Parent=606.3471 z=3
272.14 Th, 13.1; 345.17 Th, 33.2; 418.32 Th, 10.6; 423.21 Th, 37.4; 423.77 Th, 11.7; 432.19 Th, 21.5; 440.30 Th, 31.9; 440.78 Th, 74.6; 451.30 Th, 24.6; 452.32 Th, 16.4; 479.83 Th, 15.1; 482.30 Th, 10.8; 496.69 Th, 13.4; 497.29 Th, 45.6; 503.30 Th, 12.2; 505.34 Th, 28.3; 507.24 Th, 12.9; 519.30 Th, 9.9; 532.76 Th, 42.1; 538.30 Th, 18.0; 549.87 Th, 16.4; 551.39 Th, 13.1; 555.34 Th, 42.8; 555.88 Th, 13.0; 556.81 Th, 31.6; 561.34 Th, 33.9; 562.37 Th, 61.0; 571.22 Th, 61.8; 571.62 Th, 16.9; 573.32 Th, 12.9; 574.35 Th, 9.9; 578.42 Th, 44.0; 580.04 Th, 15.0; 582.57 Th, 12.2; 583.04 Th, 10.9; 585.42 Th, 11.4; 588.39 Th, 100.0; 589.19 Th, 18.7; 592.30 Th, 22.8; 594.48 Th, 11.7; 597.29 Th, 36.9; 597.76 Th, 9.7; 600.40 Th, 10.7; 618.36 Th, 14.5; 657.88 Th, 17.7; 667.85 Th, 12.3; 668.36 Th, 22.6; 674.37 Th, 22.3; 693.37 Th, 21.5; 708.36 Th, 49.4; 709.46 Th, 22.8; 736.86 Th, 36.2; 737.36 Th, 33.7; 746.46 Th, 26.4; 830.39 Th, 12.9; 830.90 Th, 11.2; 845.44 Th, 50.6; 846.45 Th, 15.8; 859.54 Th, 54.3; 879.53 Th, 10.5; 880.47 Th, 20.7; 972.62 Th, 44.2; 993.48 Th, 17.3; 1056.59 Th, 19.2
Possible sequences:
* (+304.21)-LAEAGLLHFTDGLR | 99%
PTMs: a TMTpro tag on the N-terminus | Chemical formula: C76[13C]7H134N20[15N]2O23 | Calculated monoisotopic mass: 1816.0168 Da | Cleavages seen: 8 of 13 | Protein: Putative glycosyltransferase (KY5_4995c, A0A291QEX9) | Protein positions: 170-183 | Protein's organism: Streptomyces formicae | Precursor neutral mass: 1816.019 Da | Residues whose order the peaks leave open: A2-E3, A4-G5, T10-D11, G12-R14
Labelled peaks: 345.17: y3 | 561.34: y5 | 708.36: y6 | 845.44: y7 | 423.21: y7(2+) | 479.83: y8(2+) | 418.32: b1 | 618.36: b3 | 746.46: b5 | 859.54: b6 | 972.62: b7 | 555.34: b8(2+) | 736.86: b11(2+) | 709.46: y6 M+1 | 846.45: y7 M+1

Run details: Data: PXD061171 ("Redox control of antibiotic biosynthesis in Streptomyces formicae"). Organism(s): Streptomyces formicae. The sample: material: whole-cell biomass; medium: SFM agar; time: 5 days growth. The digest was prepared with trypsin. The peptide ions were fragmented by CID; the mass spectrometer was Orbitrap Eclipse. Expect fragment mass errors of up to 0.5 m/z.